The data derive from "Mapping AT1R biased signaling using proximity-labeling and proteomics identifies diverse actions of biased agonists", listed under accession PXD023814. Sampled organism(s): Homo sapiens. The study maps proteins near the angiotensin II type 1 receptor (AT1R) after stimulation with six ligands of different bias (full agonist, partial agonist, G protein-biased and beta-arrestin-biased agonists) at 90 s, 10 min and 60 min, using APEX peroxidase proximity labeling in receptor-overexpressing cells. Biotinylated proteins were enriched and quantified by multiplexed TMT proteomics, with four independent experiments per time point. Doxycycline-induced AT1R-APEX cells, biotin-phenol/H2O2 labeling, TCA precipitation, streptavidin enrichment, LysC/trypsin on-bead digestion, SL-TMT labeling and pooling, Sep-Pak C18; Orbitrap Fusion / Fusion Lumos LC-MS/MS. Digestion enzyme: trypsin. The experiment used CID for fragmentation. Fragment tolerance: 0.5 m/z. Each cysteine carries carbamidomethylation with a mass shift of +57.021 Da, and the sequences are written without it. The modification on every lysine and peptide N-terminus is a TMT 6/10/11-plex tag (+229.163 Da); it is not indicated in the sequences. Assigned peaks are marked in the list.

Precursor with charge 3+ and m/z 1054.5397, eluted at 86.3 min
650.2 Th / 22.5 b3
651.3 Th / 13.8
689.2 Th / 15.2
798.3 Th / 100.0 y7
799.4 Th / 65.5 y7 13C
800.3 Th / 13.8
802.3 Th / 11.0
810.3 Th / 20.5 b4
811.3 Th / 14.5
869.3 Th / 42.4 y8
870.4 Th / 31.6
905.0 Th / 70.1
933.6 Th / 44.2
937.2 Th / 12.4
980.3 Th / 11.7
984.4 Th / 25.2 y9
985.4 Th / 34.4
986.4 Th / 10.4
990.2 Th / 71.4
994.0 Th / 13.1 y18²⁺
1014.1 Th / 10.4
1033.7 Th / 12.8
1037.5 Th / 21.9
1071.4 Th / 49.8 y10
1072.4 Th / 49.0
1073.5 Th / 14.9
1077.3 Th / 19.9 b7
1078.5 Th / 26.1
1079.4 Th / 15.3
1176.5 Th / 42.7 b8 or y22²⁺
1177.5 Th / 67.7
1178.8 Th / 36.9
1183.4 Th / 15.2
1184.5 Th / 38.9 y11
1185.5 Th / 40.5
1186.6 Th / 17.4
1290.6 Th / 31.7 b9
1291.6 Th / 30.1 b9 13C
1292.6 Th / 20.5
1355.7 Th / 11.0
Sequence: CFICPAVVNPEQYGIISDAPINEVAR (90%)
Modified residues: only the fixed ones; Formula: C137[13C]4H222N35[15N]O42S2; Monoisotopic mass: 3160.5888 Da; Precursor error: +2.7 ppm; Matched intensity: 41%; Source protein: GTPase-activating protein and VPS9 domain-containing protein 1 (GAPVD1, Q14C86); Residues: 313-338; Protein's organism: Homo sapiens; Peptide ends: one end was not made by the enzyme; Residues the ladder does not order: C1-I3, P5-V7, P10-I15, P20-R26